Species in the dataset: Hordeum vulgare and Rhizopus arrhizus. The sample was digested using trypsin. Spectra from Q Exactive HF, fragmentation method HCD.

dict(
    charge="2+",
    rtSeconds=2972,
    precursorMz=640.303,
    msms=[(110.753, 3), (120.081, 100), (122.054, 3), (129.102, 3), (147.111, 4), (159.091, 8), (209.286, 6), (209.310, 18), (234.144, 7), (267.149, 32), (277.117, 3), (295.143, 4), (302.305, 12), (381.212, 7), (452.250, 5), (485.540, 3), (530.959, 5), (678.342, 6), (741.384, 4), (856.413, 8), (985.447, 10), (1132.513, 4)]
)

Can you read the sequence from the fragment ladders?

Precursor (2+) at m/z 640.303: neutral mass 1278.591 Da.

y series, C-terminal end first, starting from the mass of water plus a proton (19.018):
y1 147.111: +128.093 = K
y2 234.144: +87.033 = S
y3 381.212: +147.068 = F
y4 452.250: +71.038 = A
y ion 741.384: +289.134 = an unread stretch
y ion 856.413: +115.029 = D
y ion 985.447: +129.034 = E
y ion 1132.513: +147.066 = F
Step from the last y ion to MH+: 147.09 = F

That gives FFED[289.134]AFSK; these steps do not settle the rest.

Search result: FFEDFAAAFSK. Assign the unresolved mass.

- FAA: calculated 289.143, observed 289.134
The whole peptide comes to 1278.592 Da, against 1278.591 measured.

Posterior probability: 99%
Fragment ions: 120.081 is imm(F), 267.149 is a2, 985.447 is y9, 856.413 is y8, 381.212 is y3, 234.144 is y2, 452.250 is y4, 1132.513 is y10, 741.384 is y7, 147.111 is y1, 295.143 is b2, 129.102 is y1-18, 277.117 is FE internal